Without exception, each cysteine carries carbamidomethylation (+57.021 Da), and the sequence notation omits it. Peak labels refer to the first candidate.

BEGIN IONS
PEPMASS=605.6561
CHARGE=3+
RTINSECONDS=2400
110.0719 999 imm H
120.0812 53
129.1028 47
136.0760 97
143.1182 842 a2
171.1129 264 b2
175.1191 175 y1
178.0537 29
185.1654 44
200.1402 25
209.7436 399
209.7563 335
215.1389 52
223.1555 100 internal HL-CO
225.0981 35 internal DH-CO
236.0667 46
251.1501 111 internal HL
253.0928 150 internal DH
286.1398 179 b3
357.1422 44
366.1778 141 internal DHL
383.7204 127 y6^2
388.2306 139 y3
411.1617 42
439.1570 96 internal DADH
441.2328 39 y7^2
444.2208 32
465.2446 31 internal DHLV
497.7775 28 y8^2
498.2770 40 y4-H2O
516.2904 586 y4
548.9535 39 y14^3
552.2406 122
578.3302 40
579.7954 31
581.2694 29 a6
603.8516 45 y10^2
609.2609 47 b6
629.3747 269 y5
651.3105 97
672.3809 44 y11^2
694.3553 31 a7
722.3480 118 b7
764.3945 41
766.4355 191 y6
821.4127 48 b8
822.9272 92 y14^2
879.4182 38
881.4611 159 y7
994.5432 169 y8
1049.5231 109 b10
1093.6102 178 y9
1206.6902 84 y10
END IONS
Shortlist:
* GLDADHLVIDHIQVNR, 0.99
PTMs: none
Chemical formula: C78H127N25O25
Calculated monoisotopic mass: 1813.9435 Da
Precursor mass error: +1.6 ppm
Share of listed intensity explained: 78%
Stretches of unproven order: G1-L2, A4-D5, V14-N15

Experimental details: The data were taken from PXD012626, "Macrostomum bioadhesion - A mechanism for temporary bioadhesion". This sample is of Macrostomum lignano origin. The protease used was trypsin. Measured on Q Exactive (HCD).